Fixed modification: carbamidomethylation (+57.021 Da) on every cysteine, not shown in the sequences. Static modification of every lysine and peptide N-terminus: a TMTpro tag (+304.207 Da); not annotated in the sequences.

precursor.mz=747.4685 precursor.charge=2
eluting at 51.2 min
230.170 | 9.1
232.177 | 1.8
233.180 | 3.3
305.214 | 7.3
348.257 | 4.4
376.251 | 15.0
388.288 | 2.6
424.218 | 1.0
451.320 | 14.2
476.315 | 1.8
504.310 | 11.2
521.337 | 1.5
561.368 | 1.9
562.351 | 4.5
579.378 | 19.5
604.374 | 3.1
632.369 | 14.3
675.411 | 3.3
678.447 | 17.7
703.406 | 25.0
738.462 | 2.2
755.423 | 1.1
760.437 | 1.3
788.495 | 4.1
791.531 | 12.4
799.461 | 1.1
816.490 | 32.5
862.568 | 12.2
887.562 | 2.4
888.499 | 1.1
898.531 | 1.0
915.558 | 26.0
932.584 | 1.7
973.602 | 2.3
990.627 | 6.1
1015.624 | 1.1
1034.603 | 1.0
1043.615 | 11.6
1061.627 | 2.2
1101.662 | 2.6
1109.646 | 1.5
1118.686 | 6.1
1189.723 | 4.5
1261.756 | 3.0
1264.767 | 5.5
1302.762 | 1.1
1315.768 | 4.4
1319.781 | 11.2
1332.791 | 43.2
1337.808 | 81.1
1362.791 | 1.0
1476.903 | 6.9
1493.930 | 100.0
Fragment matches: 305.21 is cleaved tag, 348.26 is a1, 376.25 is b1, 451.32 is y1, 476.32 is a2, 504.31 is b2, 561.37 is y2-H2O, 562.35 is y2-NH3, 579.38 is y2, 604.37 is a3, 632.37 is b3, 675.41 is a4, 678.45 is y3, 703.41 is b4, 738.46 is parent-H2O++, 788.50 is a5, 791.53 is y4, 799.46 is b5-NH3, 816.49 is b5, 862.57 is y5, 887.56 is a6, 898.53 is b6-NH3, 915.56 is b6, 973.60 is y6-NH3, 990.63 is y6, 1015.62 is a7, 1043.62 is b7, 1101.66 is y7-NH3, 1118.69 is y7, 1493.93 is parent
First choice: AQQALVQK (confidence 99%)
PTMs: only the fixed ones
Formula: C54[13C]14H118N14[15N]4O18
Calculated monoisotopic mass: 1492.9223 Da
Precursor error: +0.1 ppm
Matched intensity: 66%
Backbone bonds with an ion: 7 of 7
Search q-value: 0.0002
Source protein: ATP synthase peripheral stalk subunit b, mitochondrial (Atp5pb, P19511)
Location: 155-162
Protein's organism: Rattus norvegicus
Precursor neutral mass: 1492.922 Da

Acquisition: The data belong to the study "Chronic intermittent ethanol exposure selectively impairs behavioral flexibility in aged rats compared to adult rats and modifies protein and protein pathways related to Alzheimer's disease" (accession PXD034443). Biological source: Rattus norvegicus. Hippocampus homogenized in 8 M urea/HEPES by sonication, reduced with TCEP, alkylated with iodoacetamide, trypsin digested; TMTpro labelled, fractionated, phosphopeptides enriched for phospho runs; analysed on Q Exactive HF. Recorded for this sample: material: hippocampus; time: young adult (8 weeks old at start); tmt mix: ethanol gavage and water gavage rats; fraction: 9. Digestion was done with trypsin. The mass spectrometer used for acquisition was Q Exactive HF.